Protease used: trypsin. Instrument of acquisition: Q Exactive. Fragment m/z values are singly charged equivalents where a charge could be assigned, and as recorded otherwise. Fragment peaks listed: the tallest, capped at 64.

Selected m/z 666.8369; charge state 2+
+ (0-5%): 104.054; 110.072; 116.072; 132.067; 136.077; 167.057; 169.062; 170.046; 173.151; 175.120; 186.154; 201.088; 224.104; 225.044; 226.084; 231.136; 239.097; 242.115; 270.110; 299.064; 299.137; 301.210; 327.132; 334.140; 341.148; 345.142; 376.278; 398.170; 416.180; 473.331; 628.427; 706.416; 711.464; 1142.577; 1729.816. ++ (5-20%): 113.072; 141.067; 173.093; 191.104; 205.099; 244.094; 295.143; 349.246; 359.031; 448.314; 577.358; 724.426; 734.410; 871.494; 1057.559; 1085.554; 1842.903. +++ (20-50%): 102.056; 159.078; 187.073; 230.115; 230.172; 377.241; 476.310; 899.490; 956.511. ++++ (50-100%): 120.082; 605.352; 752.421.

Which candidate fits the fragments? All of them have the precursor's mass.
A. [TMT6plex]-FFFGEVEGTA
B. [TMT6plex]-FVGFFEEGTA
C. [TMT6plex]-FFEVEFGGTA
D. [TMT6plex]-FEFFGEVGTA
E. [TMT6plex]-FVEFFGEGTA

Answer E: [TMT6plex]-FVEFFGEGTA. Number of matched b and y ions: 5 for A, 6 for B, 5 for C, 4 for D and 9 for E.

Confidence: 99%
Fragment annotation: 191.104 -> y2, 377.241 -> b1, 476.310 -> b2, 605.352 -> b3, 752.421 -> b4, 899.490 -> b5, 956.511 -> b6, 1085.554 -> b7, 1142.577 -> b8, 173.093 -> y2-18, 230.115 -> y3-18, 416.180 -> y5-18, 734.410 -> b4-18, 349.246 -> a1, 448.314 -> a2, 577.358 -> a3, 724.426 -> a4, 871.494 -> a5, 1057.559 -> a7, 141.067 -> int GT-18, 159.078 -> int GT, 169.062 -> int GE-18, 187.073 -> int GE, 205.099 -> int FG, 226.084 -> int GEG-18, 244.094 -> int GEG, 295.143 -> int FF, 334.140 -> int FGE, 345.142 -> int GEGT, 102.056 -> imm(E), 120.082 -> imm(F), 230.172 -> cleaved tag